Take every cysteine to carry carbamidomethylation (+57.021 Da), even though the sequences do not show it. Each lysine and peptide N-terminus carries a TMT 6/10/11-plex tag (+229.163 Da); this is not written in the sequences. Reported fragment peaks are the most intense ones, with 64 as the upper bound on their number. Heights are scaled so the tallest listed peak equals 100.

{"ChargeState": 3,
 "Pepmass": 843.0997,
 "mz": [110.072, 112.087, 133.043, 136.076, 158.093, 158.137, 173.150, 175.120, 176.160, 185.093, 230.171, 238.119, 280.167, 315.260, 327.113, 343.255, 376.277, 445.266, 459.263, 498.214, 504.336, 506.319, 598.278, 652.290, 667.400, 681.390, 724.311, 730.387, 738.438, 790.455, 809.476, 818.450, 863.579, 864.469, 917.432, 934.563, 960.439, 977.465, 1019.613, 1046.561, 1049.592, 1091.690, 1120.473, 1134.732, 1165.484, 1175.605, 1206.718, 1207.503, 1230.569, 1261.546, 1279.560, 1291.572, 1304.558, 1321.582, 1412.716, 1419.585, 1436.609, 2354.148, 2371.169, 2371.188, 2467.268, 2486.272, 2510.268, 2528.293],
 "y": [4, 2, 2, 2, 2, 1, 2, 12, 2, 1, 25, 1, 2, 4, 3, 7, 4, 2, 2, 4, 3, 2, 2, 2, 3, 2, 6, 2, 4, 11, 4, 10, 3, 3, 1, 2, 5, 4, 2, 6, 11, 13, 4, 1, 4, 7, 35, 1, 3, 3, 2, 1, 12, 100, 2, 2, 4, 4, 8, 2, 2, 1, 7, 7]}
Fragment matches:
mz,ion
175.12,y1+
498.21,y3+
724.31,y5+
977.47,y7+
1321.58,y10+
1436.61,y11+
343.26,b1+
506.32,b2+
863.58,b3+
1091.69,b5+
1206.72,b6+
158.09,y1-NH3+
960.44,y7-NH3+
1120.47,y8-NH3+
1207.50,y9-NH3+
1304.56,y10-NH3+
652.29,y10-H2O++
1419.59,y11-NH3+
315.26,a1+
185.09,int PS
598.28,int PSCPR
112.09,imm R-NH3
133.04,imm C(cam)
136.08,imm Y
230.17,cleaved tag
Assignment: IYKLDDPSCPRPECYR
Chance of being right: 99%
PTMs: only the fixed ones
Elemental formula: C105[13C]8H177N27[15N]2O32S2
Calculated mass: 2526.2765 Da
Share of listed intensity explained: 65%
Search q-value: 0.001
Species: Homo sapiens
Observed mass: 2526.277 Da
Order taken from the database: L4-D5, P7-C9, P10-R11, P12-E13, C14-Y15

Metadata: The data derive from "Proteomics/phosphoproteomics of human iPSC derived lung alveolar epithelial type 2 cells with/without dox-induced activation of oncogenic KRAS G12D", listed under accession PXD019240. Source organism: Homo sapiens. Sample conditions: strain: iPSC line with NKX2-1 GFP and SFTPC tdTomato reporters; material: iPSC-derived alveolar epithelial type 2 cells; genotype: doxycycline-inducible KRAS G12D in AAVS1; extract: whole proteome; tmt mix: doxycycline vs vehicle. The sample was digested using trypsin. The data come from Q Exactive HF-X. Multiply charged fragments may be listed at their singly charged m/z, since the data were charge-deconvoluted.